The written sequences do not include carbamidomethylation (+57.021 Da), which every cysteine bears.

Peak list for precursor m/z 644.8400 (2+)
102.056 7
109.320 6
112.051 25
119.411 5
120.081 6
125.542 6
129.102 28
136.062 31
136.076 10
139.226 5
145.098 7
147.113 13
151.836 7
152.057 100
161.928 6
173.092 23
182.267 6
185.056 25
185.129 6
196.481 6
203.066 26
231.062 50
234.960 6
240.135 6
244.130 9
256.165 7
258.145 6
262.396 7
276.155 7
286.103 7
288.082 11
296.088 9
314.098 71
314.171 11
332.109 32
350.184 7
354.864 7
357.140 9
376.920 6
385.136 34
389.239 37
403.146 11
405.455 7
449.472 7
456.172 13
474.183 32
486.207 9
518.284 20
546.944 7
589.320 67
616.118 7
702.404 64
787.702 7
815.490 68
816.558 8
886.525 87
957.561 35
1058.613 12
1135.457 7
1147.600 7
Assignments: 147.113 is y1; 276.155 is y2; 389.239 is y3; 518.284 is y4; 589.320 is y5; 702.404 is y6; 815.490 is y7; 886.525 is y8; 957.561 is y9; 1058.613 is y10; 231.062 is b2; 332.109 is b3; 403.146 is b4; 474.183 is b5; 129.102 is y1-H2O; 258.145 is y2-H2O; 314.098 is b3-H2O; 385.136 is b4-H2O; 456.172 is b5-H2O; 203.066 is a2; 145.098 is int TA-CO; 173.092 is int TA; 185.129 is int AL; 244.130 is int TAA; 256.165 is int AAL; 314.171 is int LAE; 102.056 is E immonium
What it could be:
1. DDTAALLAELEK: 99%
Formula: C55H93N13O22; Theoretical neutral mass: 1287.6558 Da; Explained intensity: 67%; Source protein: Spliceosome-associated protein CWC15 homolog (CWC15, Q9P013); Location: 124-135; Species: Homo sapiens; Stretches of unproven order: none

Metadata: The sample material stems from Homo sapiens. Metastatic castration resistant prostate cancer tissues obtained at rapid autopsy were profiled by phosphoproteomics and integrated with mutational and transcriptomic data to infer activated kinases and signaling networks per patient. Patient pathway profiles were compared with prostate cancer cell lines such as 22Rv1. Experimental condition: method: Q Exactive. Acquired with HCD fragmentation.